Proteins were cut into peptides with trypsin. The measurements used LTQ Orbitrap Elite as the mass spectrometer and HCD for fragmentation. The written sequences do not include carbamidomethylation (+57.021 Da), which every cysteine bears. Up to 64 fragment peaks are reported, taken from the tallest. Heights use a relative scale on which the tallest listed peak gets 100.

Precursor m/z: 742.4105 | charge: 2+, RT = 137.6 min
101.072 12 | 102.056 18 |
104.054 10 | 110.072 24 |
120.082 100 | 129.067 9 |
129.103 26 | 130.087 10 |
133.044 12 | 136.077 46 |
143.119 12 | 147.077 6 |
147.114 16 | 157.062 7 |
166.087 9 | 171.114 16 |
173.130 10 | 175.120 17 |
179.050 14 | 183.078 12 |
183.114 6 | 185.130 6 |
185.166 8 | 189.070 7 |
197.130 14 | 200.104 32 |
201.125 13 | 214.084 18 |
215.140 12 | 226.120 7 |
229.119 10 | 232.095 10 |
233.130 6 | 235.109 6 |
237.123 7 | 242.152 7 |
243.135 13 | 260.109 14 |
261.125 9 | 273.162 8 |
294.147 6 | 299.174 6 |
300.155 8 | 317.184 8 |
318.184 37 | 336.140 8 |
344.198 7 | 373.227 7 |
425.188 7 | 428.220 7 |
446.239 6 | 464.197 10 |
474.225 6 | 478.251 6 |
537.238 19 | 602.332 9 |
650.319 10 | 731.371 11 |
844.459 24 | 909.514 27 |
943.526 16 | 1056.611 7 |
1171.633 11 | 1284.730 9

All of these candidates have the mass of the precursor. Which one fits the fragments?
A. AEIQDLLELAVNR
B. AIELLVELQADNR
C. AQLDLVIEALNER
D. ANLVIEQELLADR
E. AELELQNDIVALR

AQLDLVIEALNER, labeled C. Ion matches (b and y): 1 for A, 2 for B, 10 for C, 3 for D and 1 for E.

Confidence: secure
Assigned peaks: {"imm(Q)": 101.07, "imm(E)": 102.06, "y1": 175.12, "b2-NH3": 183.08, "b2": 200.10, "b4": 428.22, "y5": 602.33, "y6": 731.37, "y7": 844.46, "y8": 943.53, "y9": 1056.61, "y10": 1171.63, "y11": 1284.73}